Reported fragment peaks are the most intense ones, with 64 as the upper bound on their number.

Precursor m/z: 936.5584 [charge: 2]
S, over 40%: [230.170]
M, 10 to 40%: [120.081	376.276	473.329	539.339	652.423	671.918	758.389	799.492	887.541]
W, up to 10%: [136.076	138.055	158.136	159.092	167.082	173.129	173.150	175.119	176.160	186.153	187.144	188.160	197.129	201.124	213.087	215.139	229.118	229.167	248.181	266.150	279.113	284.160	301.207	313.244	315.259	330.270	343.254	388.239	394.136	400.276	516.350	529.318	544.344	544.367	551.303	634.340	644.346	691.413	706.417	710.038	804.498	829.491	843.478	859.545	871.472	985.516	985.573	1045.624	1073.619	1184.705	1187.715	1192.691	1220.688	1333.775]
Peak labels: {"376.28": "y1", "539.34": "y2", "652.42": "y3", "799.49": "y4", "985.57": "y5", "671.92": "y6²⁺", "829.49": "y9²⁺", "215.14": "b2", "887.54": "b6", "1073.62": "b7", "1220.69": "b8", "1333.78": "b9", "197.13": "b2-H2O", "284.16": "b3-H2O", "187.14": "a2", "859.55": "a6", "1045.62": "a7", "1192.69": "a8", "691.41": "internal K(+229.16)WF", "804.50": "internal K(+229.16)WFL", "120.08": "imm. F", "136.08": "imm. Y", "159.09": "imm. W", "230.17": "intact tag"}
Sequence: LTSIDK(+229.16)WFLYK(+229.16) (prob. 0.99)
Mods: a TMT 6/10/11-plex tag on K6 and a TMT 6/10/11-plex tag on K11
Molecular formula: C86[13C]8H144N16[15N]2O21
Precursor mass error: +3.2 ppm
Share of listed intensity explained: 63%
Backbone bonds with an ion: 7 of 10
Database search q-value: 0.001
Organism: Mus musculus
Measured neutral mass: 1871.102 Da

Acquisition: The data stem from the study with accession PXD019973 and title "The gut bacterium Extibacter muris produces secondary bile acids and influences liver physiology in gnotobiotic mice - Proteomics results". The sample comes from Mus musculus. The sample: material: liver. Proteolysis: trypsin. Instrument used: Q Exactive HF.